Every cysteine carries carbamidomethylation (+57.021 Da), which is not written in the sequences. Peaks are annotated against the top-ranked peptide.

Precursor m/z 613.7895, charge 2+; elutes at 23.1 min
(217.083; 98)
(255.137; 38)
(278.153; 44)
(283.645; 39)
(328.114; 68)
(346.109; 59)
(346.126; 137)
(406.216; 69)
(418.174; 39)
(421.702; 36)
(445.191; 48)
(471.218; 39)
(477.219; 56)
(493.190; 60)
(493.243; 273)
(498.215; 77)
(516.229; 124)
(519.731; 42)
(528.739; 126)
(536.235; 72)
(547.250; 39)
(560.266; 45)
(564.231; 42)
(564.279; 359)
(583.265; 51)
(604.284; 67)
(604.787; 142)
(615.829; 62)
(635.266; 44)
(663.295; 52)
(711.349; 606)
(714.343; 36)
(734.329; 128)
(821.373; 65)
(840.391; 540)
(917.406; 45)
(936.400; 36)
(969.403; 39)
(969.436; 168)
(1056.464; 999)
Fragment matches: 278.153: y2; 406.216: y3; 493.243: y4; 564.279: y5; 711.349: y6; 840.391: y7; 969.436: y8; 1056.464: y9; 528.739: y9++; 516.229: b5; 663.295: b6; 734.329: b7; 821.373: b8; 547.250: y5-NH3; 519.731: y9-H2O++; 498.215: b5-H2O; 604.787: parent-H2O++; 217.083: internal-SE; 328.114: internal-SEE-H2O; 346.126: internal-SEE; 418.174: internal-ASQM; 445.191: internal-VSEE; 493.190: internal-SEEF
Best candidate: AVSEEFASQMK (confident, 99%)
Modifications: none
Formula: C52H83N13O19S
Precursor mass error: -0.4 ppm
Explained intensity: 84%
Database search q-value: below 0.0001
Protein match: Phage-related protein (BruAb1_1862, Q57B10)

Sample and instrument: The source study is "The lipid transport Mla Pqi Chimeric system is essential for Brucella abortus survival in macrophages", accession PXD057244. Sample source (organism): Brucella abortus. The sample: material: cell lysate; extract: Strep-tag affinity pull-down of MpcA (MagStrep XT beads). Enzyme used for proteolysis: trypsin. Instrument | timsTOF Pro.